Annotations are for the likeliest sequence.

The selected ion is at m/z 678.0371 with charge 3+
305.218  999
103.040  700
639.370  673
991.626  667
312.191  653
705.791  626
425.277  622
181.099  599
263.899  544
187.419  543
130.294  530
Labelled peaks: b2-H2O at 181.10; b3 at 312.19; b4 at 425.28; b6 at 639.37
Ranking:
* [Delta:H(2)C(2)]-ATILVDVVSAEASIFSGQAK [40%]
Measured neutral mass: 2031.089 Da

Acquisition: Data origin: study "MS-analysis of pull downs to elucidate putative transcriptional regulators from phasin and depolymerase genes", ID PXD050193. The sample is from Cupriavidus necator H16. The sample: strain: Re2058/pCB113 (derived from H16); material: promoter pull-down eluate from crude protein extract; medium: mineral salts medium with canola oil and urea; treatment: promoter DNA pull-down. Cleaved with trypsin. MS/MS acquired on Q Exactive HF. Note that fragments of known charge are reported as if singly charged.